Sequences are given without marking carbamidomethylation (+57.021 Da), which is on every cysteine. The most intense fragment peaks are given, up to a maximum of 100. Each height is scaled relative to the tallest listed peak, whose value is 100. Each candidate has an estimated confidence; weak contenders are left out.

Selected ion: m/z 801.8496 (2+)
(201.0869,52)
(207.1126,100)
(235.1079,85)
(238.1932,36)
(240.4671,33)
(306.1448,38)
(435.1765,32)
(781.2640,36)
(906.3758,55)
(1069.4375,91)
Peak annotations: y8 = 906.3758; y9 +Y = 1069.4375; b2 +AY = 235.1079; b3 +A = 306.1448; a2 = 207.1126; internal AE = 201.0869
Match: AYAEVYAQDDSNEK
Reliability: probable
Modifications: none
Elemental formula: C68H99N17O28
Theoretical neutral mass: 1601.6845 Da
Share of listed intensity explained: 75%
Cleavages seen: 4 of 13
Protein match: Catalase-peroxidase (katG, B1XK45)
Protein positions: 691-704

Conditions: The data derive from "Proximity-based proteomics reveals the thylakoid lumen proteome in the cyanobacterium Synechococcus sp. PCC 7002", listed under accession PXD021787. The study's record names Synechococcus sp. and Picosynechococcus sp. PCC 7002. Experimental condition: strain: PCC 7002; material: cells; medium: A+ medium, 37 °C, continuous light; treatment: biotin-phenol 2.5 mM 30 min then H2O2 10 mM 1 min (APEX2 labelling); extract: streptavidin enrichment of biotinylated proteins, on-bead trypsin digest. Digested with trypsin. Analysis was carried out on Q Exactive HF-X. Multiply charged fragments may be listed at their singly charged m/z, since the data were charge-deconvoluted.